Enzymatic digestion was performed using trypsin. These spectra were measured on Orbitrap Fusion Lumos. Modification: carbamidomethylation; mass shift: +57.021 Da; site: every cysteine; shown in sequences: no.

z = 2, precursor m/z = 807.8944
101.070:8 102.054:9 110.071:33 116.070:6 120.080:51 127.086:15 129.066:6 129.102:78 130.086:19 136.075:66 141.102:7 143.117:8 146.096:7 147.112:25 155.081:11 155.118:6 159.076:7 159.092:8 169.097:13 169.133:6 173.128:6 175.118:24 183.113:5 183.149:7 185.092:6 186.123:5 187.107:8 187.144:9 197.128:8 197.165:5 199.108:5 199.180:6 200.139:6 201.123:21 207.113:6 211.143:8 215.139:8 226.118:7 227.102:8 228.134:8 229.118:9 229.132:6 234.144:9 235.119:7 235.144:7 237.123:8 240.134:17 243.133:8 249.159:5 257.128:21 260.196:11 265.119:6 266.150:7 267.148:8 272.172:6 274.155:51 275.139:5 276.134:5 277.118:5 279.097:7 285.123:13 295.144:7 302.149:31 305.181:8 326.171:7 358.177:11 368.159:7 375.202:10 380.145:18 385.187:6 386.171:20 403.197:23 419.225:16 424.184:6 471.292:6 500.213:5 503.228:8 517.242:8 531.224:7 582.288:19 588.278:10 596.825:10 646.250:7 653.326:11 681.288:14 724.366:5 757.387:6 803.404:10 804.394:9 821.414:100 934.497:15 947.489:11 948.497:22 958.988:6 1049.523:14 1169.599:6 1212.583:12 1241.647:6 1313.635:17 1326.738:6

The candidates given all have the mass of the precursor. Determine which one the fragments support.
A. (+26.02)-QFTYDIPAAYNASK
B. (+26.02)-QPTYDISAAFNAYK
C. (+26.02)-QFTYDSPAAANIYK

A fits best. Matched b and y fragment ions: 16 for A, 2 for B and 9 for C.

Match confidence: probable, 90%
Marked peaks: 101.070 is immonium Q, 120.080 is immonium F, 127.086 is a1+, 129.102 is y1-H2O+, 130.086 is y1-NH3+, 136.075 is immonium Y, 141.102 is int PA-CO, 147.112 is y1+, 155.081 is b1+, 159.076 is int AS, 169.097 is int PA, 183.149 is int IP-CO, 201.123 is int DI-CO, 211.143 is int IP, 229.118 is int DI, 234.144 is y2+, 237.123 is int TY-CO, 240.134 is int PAA, 265.119 is int TY, 274.155 is a2+, 279.097 is int YD, 285.123 is b2-NH3+, 302.149 is b2+, 305.181 is y3+, 326.171 is int DIP, 375.202 is a3+, 380.145 is int TYD, 385.187 is b3-H2O+, 386.171 is b3-NH3+, 403.197 is b3+, 419.225 is y4+, 517.242 is int PAAYN, 582.288 is y5+, 588.278 is int PAAYNA, 653.326 is y6+, 681.288 is b5+, 724.366 is y7+, 803.404 is y8-H2O+, 804.394 is y8-NH3+, 821.414 is y8+, 934.497 is y9+, 1049.523 is y10+, 1212.583 is y11+, 1313.635 is y12+